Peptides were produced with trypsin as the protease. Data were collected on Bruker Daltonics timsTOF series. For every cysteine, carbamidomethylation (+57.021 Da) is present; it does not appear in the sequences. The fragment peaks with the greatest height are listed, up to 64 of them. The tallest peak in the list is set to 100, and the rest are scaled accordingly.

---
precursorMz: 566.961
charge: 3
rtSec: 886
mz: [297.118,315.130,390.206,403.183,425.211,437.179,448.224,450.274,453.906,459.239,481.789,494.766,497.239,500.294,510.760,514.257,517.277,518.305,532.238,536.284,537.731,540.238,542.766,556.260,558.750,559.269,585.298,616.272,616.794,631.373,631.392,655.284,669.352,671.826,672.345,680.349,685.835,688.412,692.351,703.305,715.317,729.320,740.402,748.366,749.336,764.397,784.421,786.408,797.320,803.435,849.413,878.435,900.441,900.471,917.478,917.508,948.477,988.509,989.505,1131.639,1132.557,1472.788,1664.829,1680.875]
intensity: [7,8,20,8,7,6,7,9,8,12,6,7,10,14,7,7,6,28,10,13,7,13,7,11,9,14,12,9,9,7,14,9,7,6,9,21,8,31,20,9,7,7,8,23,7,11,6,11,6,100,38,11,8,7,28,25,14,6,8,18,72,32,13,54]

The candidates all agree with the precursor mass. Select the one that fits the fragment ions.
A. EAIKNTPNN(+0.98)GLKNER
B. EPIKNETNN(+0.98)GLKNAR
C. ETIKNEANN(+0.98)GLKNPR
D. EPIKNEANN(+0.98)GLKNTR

The answer is D, EPIKNEANN(+0.98)GLKNTR.

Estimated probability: 99%
Fragment matches: internal-NEA-18 = 297.118, internal-NEA = 315.130, y3 = 390.206, b4-18 = 450.274, y12^3 = 453.906, y8^2 = 459.239, y9^2 = 494.766, b9-18^2 = 497.239, y4-18 = 500.294, y4 = 518.305, y5 = 631.392, y12-17^2 = 671.826, y12^2 = 680.349, y6 = 688.412, b7-18 = 764.397, y7-17 = 786.408, y7 = 803.435, b8-18 = 878.435, y8-17 = 900.441, y8 = 917.478, y9 = 988.509, y13 = 1472.788